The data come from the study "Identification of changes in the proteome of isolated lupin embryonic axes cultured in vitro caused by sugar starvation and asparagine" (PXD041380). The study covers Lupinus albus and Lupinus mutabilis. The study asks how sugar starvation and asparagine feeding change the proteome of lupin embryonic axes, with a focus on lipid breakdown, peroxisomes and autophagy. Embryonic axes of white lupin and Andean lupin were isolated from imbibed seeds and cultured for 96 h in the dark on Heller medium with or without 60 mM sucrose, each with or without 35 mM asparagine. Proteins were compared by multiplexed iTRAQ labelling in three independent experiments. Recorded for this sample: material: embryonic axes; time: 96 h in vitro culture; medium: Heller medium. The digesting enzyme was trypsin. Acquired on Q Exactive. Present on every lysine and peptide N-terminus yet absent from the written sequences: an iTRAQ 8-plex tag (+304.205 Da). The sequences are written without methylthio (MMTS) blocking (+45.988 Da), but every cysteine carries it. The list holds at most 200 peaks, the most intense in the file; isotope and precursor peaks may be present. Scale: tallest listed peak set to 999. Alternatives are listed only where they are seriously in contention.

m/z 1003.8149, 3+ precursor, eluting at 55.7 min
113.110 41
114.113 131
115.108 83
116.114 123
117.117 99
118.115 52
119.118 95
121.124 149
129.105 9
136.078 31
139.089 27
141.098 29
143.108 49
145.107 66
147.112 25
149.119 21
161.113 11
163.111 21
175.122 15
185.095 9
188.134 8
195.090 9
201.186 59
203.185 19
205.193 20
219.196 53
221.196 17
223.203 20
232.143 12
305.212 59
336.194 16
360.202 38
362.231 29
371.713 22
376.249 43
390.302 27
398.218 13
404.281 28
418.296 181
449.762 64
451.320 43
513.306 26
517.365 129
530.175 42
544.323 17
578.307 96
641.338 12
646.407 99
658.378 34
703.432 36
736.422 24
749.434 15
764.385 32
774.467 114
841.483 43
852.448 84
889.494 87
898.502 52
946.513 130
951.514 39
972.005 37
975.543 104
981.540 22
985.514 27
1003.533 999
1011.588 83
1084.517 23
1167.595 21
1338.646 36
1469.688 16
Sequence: AHGTAVGLPSDDDMGNSEVGHNALGAGR, probability 99%
Modified residues: only the fixed ones | Chemical formula: C116[13C]7H197N40[15N]O45S | Calculated monoisotopic mass: 3008.4313 Da | Matched intensity: 33% | Bond coverage: 18 of 27 | Observed mass: 3008.423 Da | Residues the ladder does not order: G3-T4, P9-D13, G15-N16, S17-E18, A23-L24, G25-A26
What each peak is: 114.11 = reporter ion; 116.11 = reporter ion; 117.12 = reporter ion; 119.12 = reporter ion; 852.45 = y9; 115.11 = reporter ion; 1011.59 = b8; 449.76 = b7^2+; 305.21 = cleaved tag; 898.50 = b7; 118.12 = reporter ion; 376.25 = b1; 841.48 = b6; 530.18 = int PSDDD; 113.11 = reporter ion; 951.51 = y10; 360.20 = y4; 1338.65 = y14; 658.38 = y7; 513.31 = b2; 371.71 = b5^2+; 1167.60 = y12; 544.32 = y6; 336.19 = b4^2+; 1469.69 = y15; 175.12 = y1; 398.22 = y8^2+; 641.34 = y7-NH3; 232.14 = y2